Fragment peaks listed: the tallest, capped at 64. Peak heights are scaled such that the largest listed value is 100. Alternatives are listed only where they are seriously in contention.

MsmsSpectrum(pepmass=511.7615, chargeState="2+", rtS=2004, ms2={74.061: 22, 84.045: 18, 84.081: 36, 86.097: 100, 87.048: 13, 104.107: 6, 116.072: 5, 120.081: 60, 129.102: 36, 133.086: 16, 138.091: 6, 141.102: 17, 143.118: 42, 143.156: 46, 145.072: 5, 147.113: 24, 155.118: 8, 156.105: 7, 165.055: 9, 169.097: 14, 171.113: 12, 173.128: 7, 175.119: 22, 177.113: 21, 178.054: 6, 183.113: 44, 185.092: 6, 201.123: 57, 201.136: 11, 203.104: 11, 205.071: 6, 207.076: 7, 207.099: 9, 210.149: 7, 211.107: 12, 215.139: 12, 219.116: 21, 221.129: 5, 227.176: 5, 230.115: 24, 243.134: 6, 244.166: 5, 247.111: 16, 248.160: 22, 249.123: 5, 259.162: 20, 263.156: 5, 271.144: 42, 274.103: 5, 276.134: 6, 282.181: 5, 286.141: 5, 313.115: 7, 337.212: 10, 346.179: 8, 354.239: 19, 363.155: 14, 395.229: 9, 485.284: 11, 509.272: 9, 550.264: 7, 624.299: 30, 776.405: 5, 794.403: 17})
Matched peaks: 86.097: imm(L/I), 120.081: imm(F), 201.123: a2, 129.102: y1-H2O, 84.081: imm(K-NH3), 624.299: y5, 147.113: y1, 74.061: imm(T), 248.160: y2, 84.045: imm(E-H2O), 794.403: y7, 211.107: b2-H2O, 395.229: y3, 509.272: y4, 286.141: b3
Candidates:
- EVGIDNFTK 99%
Formula: C45H71N11O16; Matched intensity: 42%; Bonds covered: 7 of 8; Source protein: NAD(P)-binding domain-containing protein (LOC112284269, A0A2K1L8C3); Measured neutral mass: 1021.508 Da; Residues whose order the peaks leave open: E1-V2

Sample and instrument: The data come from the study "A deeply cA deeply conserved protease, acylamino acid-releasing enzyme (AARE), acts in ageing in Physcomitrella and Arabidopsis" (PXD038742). Conditions of this sample: organism: Physcomitrella patens. Protein digestion was performed with trypsin. MS used: Q Exactive.